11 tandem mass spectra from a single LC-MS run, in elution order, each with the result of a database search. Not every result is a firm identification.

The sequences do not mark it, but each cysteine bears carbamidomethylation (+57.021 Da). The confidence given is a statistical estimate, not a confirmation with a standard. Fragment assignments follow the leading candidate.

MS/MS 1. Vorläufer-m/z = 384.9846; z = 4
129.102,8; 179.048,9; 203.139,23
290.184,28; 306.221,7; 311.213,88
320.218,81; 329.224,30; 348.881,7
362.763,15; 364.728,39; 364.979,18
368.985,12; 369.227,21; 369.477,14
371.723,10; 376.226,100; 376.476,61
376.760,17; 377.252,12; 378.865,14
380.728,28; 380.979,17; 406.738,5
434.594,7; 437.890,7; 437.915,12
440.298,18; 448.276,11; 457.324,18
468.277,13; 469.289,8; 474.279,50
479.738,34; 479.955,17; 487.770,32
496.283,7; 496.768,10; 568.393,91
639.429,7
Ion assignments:
448.276: y4
469.289: y8^2
329.224: y3-18
406.738: b7-17^2
368.985: precursor-64^4
380.728: precursor-17^4
380.979: precursor-17^4 iso1
Call: KM(+15.99)PVKTKFLTKTV
How sure: low, 60%

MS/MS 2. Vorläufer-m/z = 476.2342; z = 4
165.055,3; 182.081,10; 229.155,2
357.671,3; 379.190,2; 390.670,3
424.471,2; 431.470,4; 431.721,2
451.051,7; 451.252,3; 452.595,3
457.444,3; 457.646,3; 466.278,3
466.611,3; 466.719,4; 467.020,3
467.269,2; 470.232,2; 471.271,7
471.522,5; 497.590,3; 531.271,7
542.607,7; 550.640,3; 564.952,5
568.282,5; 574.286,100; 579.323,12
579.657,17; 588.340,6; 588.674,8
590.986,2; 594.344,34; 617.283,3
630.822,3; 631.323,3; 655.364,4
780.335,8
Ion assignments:
182.081: y1
568.282: b9^2
379.190: b9^3
497.590: b12^3
531.271: b13^3
574.286: b14^3
Call: KRFM(+15.99)DAELQQRATEY
How sure: medium, 70%

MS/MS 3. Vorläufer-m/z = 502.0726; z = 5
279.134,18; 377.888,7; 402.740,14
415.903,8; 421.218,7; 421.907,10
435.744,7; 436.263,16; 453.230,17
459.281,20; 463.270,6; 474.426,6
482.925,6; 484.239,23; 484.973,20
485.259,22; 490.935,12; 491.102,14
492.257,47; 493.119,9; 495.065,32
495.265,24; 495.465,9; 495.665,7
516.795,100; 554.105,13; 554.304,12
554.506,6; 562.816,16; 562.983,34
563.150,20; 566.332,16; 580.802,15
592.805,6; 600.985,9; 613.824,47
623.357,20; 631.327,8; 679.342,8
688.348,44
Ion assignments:
402.740: y7^2
459.281: y8^2
516.795: y9^2
566.332: y10^2
377.888: y10^3
415.903: y11^3
580.802: b10^2
631.327: b11^2
421.218: b11^3
688.348: b12^2
492.257: b13^3
485.259: b4-18
679.342: b12-18^2
Call: KQVM(+15.99)EEKVTATNVDIARVAPKY
How sure: fairly high, 90%
Calculated monoisotopic mass: 2505.3261 Da
Protein match: Proteasome subunit alpha type (CHLRE_17g724350v5, A8J6K9)
Order taken from the database: K1-A10, A16-Y22

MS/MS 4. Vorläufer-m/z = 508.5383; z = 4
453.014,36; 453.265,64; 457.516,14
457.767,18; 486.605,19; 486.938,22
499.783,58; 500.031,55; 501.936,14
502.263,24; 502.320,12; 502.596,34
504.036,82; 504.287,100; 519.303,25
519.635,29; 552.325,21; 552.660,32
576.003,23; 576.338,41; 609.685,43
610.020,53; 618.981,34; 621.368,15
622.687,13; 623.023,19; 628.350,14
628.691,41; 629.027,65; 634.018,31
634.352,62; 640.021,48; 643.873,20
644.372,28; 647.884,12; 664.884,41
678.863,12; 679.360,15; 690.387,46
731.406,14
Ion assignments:
502.320: y4
519.303: y14^3
552.325: y15^3
576.003: y16^3
609.685: y17^3
457.516: y17^4
628.691: y18^3
643.873: b13^2
634.018: b18^3
499.783: b10-18^2
504.036: precursor-18^4
504.287: precursor-17^4
457.767: y17^4 iso1
519.635: y14^3 iso1
552.660: y15^3 iso1
576.338: y16^3 iso1
610.020: y17^3 iso1
629.027: y18^3 iso1
634.352: b18^3 iso1
644.372: b13^2 iso1
Call: FGTAVGKARQAAKNEIEKL
How sure: fairly high, 90%
Calculated monoisotopic mass: 2030.1273 Da
Protein match: Proteasome subunit alpha type-3 (CHLRE_14g619550v5, A8HP17)
Order taken from the database: G6-K13, N14-E15, I16-K18

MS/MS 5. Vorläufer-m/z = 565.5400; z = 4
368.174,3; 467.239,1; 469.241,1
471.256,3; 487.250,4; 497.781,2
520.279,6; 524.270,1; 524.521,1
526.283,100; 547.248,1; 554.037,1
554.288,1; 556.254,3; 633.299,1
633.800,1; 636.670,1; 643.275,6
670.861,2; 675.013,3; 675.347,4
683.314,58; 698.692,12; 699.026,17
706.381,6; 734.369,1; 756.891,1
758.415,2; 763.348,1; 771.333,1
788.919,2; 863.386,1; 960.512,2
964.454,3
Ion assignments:
497.781: y9^2
788.919: y14^2
526.283: y14^3
467.239: b3
683.314: b5
633.299: b10^2
636.670: b16^3
675.013: b17^3
698.692: b18^3
763.348: b6-17
633.800: b10^2 iso1
675.347: b17^3 iso1
699.026: b18^3 iso1
Call: RYFTDPAERESVKKSIDAF
How sure: fairly high, 90%
Calculated monoisotopic mass: 2258.1331 Da
Protein match: Cyanobacterial aminoacyl-tRNA synthetase CAAD domain-containing protein (CHLRE_10g433950v5, A8IAW5)
Order taken from the database: R1-F3, T4-D5, P6-E10, S11-I16

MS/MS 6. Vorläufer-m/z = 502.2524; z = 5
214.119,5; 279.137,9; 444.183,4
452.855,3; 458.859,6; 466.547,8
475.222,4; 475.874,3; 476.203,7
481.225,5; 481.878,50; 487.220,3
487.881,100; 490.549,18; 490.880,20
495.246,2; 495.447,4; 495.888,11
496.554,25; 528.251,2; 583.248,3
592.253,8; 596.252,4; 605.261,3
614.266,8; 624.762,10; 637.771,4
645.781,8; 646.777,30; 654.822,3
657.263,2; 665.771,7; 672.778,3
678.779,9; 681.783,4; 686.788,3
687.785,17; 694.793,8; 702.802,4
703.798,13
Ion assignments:
528.251: y9^2
654.822: y12-18^2
Call: KIDDHM(+15.99)GIAIAGLTGDGRSLCKY
How sure: low, 60%

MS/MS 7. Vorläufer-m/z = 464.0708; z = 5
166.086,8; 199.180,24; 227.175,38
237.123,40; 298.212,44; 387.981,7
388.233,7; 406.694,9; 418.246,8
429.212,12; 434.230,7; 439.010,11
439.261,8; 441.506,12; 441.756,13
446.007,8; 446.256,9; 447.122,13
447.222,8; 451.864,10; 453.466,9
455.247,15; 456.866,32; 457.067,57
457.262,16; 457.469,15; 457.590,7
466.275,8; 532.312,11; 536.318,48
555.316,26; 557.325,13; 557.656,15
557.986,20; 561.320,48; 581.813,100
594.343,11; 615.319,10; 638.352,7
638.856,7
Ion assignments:
166.086: y1
536.318: y4
466.275: b12^3
532.312: b14^3
561.320: b15^3
594.343: b16^3
418.246: y3-17
Call: VTQKKVQDKLIDPTSVTRLF
How sure: fairly high, 90%
Calculated monoisotopic mass: 2315.3213 Da
Protein match: Proteasome subunit alpha type (CHLRE_17g705400v5, A8IRE2)
Order taken from the database: V1-D12, P13-T14, T17-L19

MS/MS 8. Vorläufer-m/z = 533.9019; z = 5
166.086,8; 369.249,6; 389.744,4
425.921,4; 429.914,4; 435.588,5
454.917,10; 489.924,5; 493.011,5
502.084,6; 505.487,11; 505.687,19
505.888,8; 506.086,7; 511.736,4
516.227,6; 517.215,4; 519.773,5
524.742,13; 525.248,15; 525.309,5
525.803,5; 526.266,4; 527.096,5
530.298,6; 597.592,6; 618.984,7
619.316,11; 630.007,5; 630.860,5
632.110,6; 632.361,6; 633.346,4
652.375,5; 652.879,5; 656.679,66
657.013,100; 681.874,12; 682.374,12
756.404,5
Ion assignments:
166.086: y1
389.744: y7^2
633.346: y11^2
681.874: y12^2
454.917: y12^3
505.487: y22^5
652.375: b12^2
630.007: b17^3
530.298: precursor-18^5
505.687: y22^5 iso1
505.888: y22^5 iso2
506.086: y22^5 iso3
652.879: b12^2 iso1
682.374: y12^2 iso1
Call: AAHLKANDKIQLPSWVDVVKTGKF
How sure: low, 60%

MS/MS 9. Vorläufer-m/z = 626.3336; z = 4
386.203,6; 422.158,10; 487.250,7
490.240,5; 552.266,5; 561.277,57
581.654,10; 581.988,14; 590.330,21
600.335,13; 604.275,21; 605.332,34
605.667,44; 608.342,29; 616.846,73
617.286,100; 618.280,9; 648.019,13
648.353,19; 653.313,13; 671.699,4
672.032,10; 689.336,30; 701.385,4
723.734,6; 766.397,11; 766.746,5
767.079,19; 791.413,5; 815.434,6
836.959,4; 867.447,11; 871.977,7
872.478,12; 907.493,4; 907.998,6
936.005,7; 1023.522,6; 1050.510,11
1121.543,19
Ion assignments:
490.240: y3
561.277: y4
689.336: y6
815.434: b15^2
871.977: b16^2
581.654: b16^3
907.493: b17^2
605.332: b17^3
936.005: b18^2
648.019: b19^3
671.699: b20^3
723.734: b21^3
766.746: b22^3
581.988: b16^3 iso1
605.667: b17^3 iso1
648.353: b19^3 iso1
872.478: b16^2 iso1
907.998: b17^2 iso1
Call: VIVRGTANM(+15.99)KDVLTDLAGAAREW
How sure: fairly high, 90%
Calculated monoisotopic mass: 2501.3060 Da
Protein match: Fungal lipase-type domain-containing protein (CHLRE_09g390615v5, A0A2K3DE56)
Order taken from the database: V1-D15

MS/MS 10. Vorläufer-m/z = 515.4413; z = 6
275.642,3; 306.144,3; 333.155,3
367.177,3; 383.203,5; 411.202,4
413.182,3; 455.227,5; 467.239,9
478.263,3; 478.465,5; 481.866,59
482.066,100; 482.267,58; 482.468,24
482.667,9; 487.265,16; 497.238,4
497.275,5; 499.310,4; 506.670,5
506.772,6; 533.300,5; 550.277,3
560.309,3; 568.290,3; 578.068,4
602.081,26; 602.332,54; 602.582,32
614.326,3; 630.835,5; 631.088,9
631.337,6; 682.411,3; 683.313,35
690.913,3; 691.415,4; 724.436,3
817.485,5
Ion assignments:
533.300: y5
467.239: b3
568.290: b4
683.313: b5
550.277: b4-18
275.642: b4-18^2
333.155: b5-18^2
Call: RYFTDPAERESVKKSIDAFVKSVTGEK
How sure: low, 60%

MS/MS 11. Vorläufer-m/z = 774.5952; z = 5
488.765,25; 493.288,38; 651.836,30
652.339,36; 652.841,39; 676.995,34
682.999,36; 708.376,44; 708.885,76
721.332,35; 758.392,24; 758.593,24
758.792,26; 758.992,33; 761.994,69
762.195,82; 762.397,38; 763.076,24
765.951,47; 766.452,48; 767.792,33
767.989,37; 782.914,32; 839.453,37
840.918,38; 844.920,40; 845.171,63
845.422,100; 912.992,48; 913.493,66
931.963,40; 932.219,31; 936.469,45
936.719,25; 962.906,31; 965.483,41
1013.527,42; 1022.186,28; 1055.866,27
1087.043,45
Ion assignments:
782.914: y14^2
839.453: y15^2
912.992: y16^2
1013.527: y18^2
1087.043: y19^2
493.288: b4
488.765: b9^2
913.493: y16^2 iso1
Call: KQVHPDTGISSKAM(+15.99)SIM(+15.99)NSFINDIFEKVATEASKL
How sure: low, 60%

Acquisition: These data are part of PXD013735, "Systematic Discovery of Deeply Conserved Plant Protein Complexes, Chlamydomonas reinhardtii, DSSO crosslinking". The sample derives from Chlamydomonas reinhardtii. Experimental condition: run type: fraction series; strain: UTEX 90; material: whole-cell native extract; treatment: DSSO crosslinking (0.5 mM, 1 hour); extract: size exclusion chromatography fraction of native extract; fraction: SEC fraction 16. Proteolytic enzyme: chymotrypsin. Fragmentation by CID; spectra measured on Orbitrap Fusion Lumos.